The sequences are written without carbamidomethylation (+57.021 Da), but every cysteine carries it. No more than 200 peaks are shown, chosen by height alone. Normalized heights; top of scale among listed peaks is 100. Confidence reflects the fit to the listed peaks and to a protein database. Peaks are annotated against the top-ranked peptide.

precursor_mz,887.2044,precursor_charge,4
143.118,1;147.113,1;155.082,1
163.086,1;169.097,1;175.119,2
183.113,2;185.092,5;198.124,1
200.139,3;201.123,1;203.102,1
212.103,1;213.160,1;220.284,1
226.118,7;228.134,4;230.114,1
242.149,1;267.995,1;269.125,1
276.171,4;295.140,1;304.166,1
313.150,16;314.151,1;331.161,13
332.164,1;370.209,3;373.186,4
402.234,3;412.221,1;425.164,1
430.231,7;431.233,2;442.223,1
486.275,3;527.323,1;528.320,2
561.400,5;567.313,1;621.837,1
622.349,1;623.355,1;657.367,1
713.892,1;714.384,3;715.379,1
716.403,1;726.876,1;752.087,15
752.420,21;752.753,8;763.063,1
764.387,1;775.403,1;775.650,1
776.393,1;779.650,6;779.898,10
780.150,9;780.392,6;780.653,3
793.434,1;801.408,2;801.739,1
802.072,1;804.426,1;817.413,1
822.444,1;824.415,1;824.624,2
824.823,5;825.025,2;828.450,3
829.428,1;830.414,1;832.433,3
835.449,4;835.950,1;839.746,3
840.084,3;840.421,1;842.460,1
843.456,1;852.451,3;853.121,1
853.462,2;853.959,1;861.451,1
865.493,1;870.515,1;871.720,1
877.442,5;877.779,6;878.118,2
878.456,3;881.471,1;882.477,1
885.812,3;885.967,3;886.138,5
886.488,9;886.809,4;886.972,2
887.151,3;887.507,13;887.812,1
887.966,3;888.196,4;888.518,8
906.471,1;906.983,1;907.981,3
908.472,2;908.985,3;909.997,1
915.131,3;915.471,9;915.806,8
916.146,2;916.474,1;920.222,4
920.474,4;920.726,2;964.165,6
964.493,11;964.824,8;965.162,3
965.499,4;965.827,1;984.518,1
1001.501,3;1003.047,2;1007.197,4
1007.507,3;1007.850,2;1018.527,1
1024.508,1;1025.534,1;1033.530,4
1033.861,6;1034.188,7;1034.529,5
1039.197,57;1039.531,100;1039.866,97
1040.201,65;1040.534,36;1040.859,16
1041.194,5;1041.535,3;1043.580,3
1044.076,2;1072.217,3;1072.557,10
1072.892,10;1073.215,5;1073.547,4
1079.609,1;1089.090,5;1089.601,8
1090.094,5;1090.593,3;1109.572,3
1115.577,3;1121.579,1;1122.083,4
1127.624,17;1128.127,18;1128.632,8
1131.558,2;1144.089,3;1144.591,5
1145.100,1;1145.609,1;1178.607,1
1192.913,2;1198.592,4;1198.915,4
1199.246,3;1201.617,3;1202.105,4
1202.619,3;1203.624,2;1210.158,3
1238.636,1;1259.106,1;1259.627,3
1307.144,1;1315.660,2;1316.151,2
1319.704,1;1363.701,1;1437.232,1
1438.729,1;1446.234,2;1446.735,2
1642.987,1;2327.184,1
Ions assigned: y1 175.119; b2-18 185.092; b2 203.102; b3-18 313.150; b3-18 isotope 314.151; b3 331.161; b3 isotope 332.164; int. PQF 373.186; a4 402.234; b4-18 412.221; b4 430.231; b4 isotope 431.233; int. PQFI 486.275; y10^2+ 621.837; int. PQFILD 714.384; y19^3+ 763.063; y20^3+ 801.408; y20^3+ isotope 801.739; y20^3+ 2nd isotope 802.072; y14^2+ 835.449; y14^2+ isotope 835.950; y21^3+ 839.746; y21^3+ isotope 840.084; y21^3+ 2nd isotope 840.421; y22^3+ 877.442; y22^3+ isotope 877.779; y22^3+ 2nd isotope 878.118; y22^3+ 3rd isotope 878.456; y23^3+ 915.131; y23^3+ isotope 915.471; y23^3+ 2nd isotope 915.806; y23^3+ 3rd isotope 916.146; y24^3+ 964.165; y24^3+ isotope 964.493; y24^3+ 2nd isotope 964.824; y24^3+ 3rd isotope 965.162; b17-18^2+ 1007.507; y26^3+ 1039.197; y26^3+ isotope 1039.531; y26^3+ 2nd isotope 1039.866; y26^3+ 3rd isotope 1040.201; y27^3+ 1072.217; y27^3+ isotope 1072.557; y27^3+ 2nd isotope 1072.892; y19^2+ 1144.089; y19^2+ isotope 1144.591; y19^2+ 2nd isotope 1145.100; y19^2+ 3rd isotope 1145.609; y21^2+ 1259.106; y22-17^2+ 1307.144; y22^2+ 1315.660; y22^2+ isotope 1316.151; y24-17^2+ 1437.232
Call: TTQVPQFILDDFIQNDRAAECNIVVTQPRR via the M+1 peak (more likely than not, 80%); alternatively TTQVPQ(+0.98)FILDDFIQNDRAAECNIVVTQPRR (less likely, 10%)
A deamidated peptide is hard to tell from a heavier isotope of the unmodified one.
From protein: ATP-dependent RNA helicase A (DHX9, Q08211)
Protein positions: 418-447
Protein's organism: Homo sapiens
Measured neutral mass: 3544.788 Da (M+1 peak)

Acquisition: The sample originates from Homo sapiens. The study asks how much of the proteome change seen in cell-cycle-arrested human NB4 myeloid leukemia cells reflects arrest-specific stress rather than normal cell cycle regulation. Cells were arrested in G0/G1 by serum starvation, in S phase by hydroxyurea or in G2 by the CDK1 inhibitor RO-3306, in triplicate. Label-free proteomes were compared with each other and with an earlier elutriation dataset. Experimental condition: strain: NB4; material: cells; medium: RPMI-1640; method: label-free nanoLC-MS/MS, Q Exactive, Top10 HCD. Protein cleavage by trypsin. Fragmentation method: HCD.